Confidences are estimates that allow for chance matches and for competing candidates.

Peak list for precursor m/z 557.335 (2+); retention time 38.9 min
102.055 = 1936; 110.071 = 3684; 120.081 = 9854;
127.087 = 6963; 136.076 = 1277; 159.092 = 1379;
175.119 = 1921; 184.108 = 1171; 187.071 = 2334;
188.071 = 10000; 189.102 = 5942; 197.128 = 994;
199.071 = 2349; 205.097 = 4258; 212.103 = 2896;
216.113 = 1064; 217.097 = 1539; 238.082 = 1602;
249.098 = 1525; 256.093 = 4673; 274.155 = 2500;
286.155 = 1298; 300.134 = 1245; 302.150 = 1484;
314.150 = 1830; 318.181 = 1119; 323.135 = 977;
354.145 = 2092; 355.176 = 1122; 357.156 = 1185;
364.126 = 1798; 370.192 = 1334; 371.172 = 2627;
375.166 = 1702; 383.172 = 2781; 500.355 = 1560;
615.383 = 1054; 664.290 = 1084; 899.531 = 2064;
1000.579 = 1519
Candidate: ITANVDLLVR
Assignment confidence: 90%
PTMs: none; Calculated mass: 1112.6554 Da; Intensity explained: 9%; Bond coverage: 5 of 9; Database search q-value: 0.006; Protein: Ig-like domain-containing protein (O3P69_017703, A0AAW0TXX7); Protein positions: 116-125; Measured neutral mass: 1112.655 Da
Marked peaks:
175.119 → y1
197.128 → b2-H2O
500.355 → y4
615.383 → y5
899.531 → y8
1000.579 → y9

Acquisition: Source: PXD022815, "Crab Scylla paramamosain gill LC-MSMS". The sample comes from Scylla paramamosain. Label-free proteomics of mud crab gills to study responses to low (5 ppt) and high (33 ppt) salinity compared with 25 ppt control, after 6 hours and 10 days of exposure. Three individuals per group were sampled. The protease here was trypsin. These are HCD spectra acquired on Orbitrap Fusion Lumos.